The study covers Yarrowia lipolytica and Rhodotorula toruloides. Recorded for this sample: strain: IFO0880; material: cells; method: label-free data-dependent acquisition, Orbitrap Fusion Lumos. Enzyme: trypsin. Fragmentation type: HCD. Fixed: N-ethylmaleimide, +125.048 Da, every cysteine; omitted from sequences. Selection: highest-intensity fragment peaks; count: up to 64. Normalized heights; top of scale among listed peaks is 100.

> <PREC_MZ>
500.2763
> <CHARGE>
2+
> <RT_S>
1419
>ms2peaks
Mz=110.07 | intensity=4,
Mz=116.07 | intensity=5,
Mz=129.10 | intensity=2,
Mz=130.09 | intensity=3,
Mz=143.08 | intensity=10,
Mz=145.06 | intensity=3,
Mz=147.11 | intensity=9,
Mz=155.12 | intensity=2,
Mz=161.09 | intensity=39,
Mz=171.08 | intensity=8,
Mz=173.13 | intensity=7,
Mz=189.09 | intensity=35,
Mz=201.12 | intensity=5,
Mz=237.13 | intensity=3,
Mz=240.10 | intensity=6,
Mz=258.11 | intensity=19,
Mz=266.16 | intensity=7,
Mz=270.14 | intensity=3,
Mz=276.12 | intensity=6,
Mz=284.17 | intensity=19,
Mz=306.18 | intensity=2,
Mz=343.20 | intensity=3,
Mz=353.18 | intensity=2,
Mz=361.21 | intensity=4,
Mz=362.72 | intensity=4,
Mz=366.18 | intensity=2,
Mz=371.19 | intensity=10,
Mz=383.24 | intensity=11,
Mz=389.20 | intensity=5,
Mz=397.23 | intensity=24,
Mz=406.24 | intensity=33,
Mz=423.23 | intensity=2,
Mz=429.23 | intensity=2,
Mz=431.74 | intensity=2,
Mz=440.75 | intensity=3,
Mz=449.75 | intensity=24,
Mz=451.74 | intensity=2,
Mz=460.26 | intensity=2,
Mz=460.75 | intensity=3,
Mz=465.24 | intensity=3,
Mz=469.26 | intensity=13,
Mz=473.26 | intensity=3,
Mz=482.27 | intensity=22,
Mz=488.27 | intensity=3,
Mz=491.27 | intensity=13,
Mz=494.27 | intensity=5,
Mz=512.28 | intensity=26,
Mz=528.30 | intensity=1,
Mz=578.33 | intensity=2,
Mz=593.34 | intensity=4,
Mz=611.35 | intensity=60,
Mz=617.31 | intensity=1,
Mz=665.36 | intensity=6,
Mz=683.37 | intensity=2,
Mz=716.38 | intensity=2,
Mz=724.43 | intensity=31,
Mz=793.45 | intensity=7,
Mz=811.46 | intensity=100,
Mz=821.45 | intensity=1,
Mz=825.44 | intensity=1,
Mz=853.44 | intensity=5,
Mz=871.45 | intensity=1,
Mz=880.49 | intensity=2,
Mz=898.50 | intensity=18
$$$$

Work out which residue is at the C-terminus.
That is lysine (K).

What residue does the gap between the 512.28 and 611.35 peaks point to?
The distance between the peaks is 99.07, which fits the residue mass of valine (V), 99.07.

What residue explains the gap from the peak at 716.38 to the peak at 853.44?
For a gap of 137.06, the match is histidine (H), with residue mass 137.06.

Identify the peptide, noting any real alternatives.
{"TSSLVEVHK": "99%"}

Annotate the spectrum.
110.07 imm. H | 129.10 y1-H2O | 130.09 y1-NH3 | 147.11 y1 | 161.09 a2 | 171.08 b2-H2O | 173.13 internal SL-CO | 189.09 b2 | 201.12 internal SL | 237.13 internal VH | 258.11 b3-H2O | 266.16 y2-H2O | 276.12 b3 | 284.17 y2 | 306.18 y5(2+) | 361.21 a4 | 362.72 y6(2+) | 366.18 internal EVH | 371.19 b4-H2O | 383.24 y3 | 389.20 b4 | 397.23 y7-H2O(2+) | 406.24 y7(2+) | 429.23 internal SLVE | 440.75 y8-H2O(2+) | 449.75 y8(2+) | 465.24 internal VEVH | 488.27 b5 | 491.27 parent-H2O(2+) | 494.27 y4-H2O | 512.28 y4 | 593.34 y5-H2O | 611.35 y5 | 617.31 b6 | 716.38 b7 | 724.43 y6 | 793.45 y7-H2O | 811.46 y7 | 825.44 a8 | 853.44 b8 | 880.49 y8-H2O | 898.50 y8

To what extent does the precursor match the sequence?
The theoretical value, m/z 500.2771, yields a relative error of -1.6 ppm.